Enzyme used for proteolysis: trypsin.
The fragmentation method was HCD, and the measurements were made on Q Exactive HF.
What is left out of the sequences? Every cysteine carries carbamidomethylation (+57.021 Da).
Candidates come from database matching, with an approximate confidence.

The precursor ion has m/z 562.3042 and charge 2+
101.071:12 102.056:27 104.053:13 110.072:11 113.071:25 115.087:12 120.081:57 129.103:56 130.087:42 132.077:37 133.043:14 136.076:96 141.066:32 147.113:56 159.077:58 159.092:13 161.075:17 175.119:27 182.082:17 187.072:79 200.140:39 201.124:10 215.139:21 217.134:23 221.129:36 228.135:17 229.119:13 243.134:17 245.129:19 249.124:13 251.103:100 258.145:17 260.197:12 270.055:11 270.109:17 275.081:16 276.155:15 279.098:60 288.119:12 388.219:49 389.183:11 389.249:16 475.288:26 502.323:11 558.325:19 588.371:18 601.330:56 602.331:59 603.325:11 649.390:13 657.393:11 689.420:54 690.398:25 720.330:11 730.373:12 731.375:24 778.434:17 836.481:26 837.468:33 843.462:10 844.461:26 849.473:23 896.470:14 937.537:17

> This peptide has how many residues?
It has 10 residues.

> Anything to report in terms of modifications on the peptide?
No, there is none to report.

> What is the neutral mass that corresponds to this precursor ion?
Using (m/z − 1.00728) × 2, the mass is 1122.594 Da.

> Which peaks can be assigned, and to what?
187.072,b2
159.077,a2
120.081,immonium F
147.113,y1
129.103,y1-H2O
689.420,y6
130.087,y1-NH3
102.056,immonium E
475.288,y4
836.481,y7
588.371,y5
270.109,b3-H2O
937.537,y8
288.119,b3
260.197,y2

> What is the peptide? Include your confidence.
GETFTINTLK - 99%
Another precursor seems to contribute: DYLEPDTIR/2 at m/z 561.28, with y1 175.119, b2 279.098, y3 389.249, y5 601.330, y6 730.373, y7 843.462